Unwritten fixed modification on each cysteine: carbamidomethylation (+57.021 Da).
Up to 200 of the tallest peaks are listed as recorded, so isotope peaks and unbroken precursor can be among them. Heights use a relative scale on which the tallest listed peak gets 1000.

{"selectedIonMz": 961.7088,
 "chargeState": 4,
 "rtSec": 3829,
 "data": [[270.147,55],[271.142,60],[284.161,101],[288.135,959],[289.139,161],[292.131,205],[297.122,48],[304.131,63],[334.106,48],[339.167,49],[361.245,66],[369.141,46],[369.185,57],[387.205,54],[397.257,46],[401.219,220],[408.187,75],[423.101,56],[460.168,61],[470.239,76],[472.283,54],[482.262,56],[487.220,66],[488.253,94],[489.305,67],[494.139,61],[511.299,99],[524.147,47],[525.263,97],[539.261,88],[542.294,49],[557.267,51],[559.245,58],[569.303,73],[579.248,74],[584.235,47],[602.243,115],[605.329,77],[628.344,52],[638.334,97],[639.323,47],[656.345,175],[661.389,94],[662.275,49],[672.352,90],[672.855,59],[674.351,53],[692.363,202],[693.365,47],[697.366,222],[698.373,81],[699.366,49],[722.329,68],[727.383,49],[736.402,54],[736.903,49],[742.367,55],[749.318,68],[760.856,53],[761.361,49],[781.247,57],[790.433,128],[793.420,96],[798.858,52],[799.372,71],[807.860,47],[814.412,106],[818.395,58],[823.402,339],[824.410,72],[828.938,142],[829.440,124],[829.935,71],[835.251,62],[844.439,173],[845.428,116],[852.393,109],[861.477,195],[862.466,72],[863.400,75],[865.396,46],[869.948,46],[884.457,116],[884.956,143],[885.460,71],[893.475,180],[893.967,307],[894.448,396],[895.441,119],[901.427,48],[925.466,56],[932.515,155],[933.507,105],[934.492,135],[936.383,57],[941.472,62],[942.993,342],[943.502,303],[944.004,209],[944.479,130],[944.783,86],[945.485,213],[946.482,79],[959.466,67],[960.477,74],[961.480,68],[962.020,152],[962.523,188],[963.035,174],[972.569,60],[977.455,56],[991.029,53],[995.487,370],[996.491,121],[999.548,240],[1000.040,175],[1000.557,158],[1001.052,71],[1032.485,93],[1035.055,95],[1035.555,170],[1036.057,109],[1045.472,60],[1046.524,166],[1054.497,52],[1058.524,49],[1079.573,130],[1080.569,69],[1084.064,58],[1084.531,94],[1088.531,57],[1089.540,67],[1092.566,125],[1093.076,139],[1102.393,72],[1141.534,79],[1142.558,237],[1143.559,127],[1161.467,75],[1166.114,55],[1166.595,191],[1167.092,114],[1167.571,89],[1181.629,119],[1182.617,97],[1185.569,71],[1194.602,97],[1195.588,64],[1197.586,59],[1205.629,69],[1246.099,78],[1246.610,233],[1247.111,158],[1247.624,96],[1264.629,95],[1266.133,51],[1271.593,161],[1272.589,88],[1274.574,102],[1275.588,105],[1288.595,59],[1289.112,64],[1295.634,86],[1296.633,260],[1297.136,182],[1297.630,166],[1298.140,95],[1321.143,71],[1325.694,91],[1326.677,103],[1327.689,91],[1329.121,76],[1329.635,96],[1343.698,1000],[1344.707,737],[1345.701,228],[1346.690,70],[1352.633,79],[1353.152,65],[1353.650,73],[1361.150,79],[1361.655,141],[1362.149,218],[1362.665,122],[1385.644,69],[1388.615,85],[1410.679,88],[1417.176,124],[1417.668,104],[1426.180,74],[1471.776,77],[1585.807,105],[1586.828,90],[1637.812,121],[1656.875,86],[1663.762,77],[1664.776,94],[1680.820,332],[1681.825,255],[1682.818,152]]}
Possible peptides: {"TWLSSVGTYQETCM(ox)DALVEANKPSLTTFGENHLK": "firm, 99%"}
Mods: oxidation on M14
Chemical formula: C167H259N43O57S2
Precursor mass error: -1.8 ppm
Share of listed intensity explained: 47%
Backbone bonds with an ion: 24 of 33
Fragment ions:
288.135: b2
289.139: b2 isotope
292.131: internal-YQ
334.106: internal-M(ox)DA
387.205: y10^3+
397.257: y3
401.219: b3
423.101: internal-CM(ox)D
470.239: b4-18
488.253: b4
494.139: internal-CM(ox)DA
511.299: y4
524.147: internal-TCM(ox)D
557.267: b5-18
656.345: b6-18
672.352: y12^2+
672.855: y12^2+ isotope
674.351: b6
697.366: y6
698.373: y6 isotope
727.383: y13-18^2+
736.402: y13^2+
736.903: y13^2+ isotope
793.420: y14^2+
814.412: b8-18
828.938: y15^2+
829.440: y15^2+ isotope
829.935: y15^2+ 2nd isotope
844.439: y7
884.457: y16-18^2+
884.956: y16-17^2+
885.460: y16-17^2+ isotope
893.475: y16^2+
934.492: y17-17^2+
942.993: y17^2+
943.502: y17^2+ isotope
944.004: y17^2+ 2nd isotope
945.485: y8
946.482: y8 isotope
991.029: y18-17^2+
995.487: b9
996.491: b9 isotope
999.548: y18^2+
1035.055: y19^2+
1035.555: y19^2+ isotope
1036.057: y19^2+ 2nd isotope
1046.524: y9
1084.064: y20-17^2+
1092.566: y20^2+
1093.076: y20^2+ isotope
1246.099: y22^2+
1264.629: y23-64^2+
1296.633: y23^2+
1297.136: y23^2+ isotope
1297.630: y23^2+ 2nd isotope
1298.140: y23^2+ 3rd isotope
1325.694: y12-18
1326.677: y12-17
1327.689: y12-17 isotope
1343.698: y12
1344.707: y12 isotope
1345.701: y12 2nd isotope
1352.633: y24-17^2+
1361.150: y24^2+
1361.655: y24^2+ isotope
1362.149: y24^2+ 2nd isotope
1471.776: y13
1585.807: y14
1656.875: y15

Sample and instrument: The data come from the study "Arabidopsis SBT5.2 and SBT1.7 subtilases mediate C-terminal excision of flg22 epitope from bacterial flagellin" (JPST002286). Recorded for this sample: organism: Arabidopsis thaliana; strain: Columbia; material: submerged culture medium; genotype: wild type; medium: B5 liquid medium with 1% sucrose; extract: Lys-C/trypsin digest. Enzyme: trypsin. The instrument in this experiment was Q Exactive; ions were fragmented by HCD.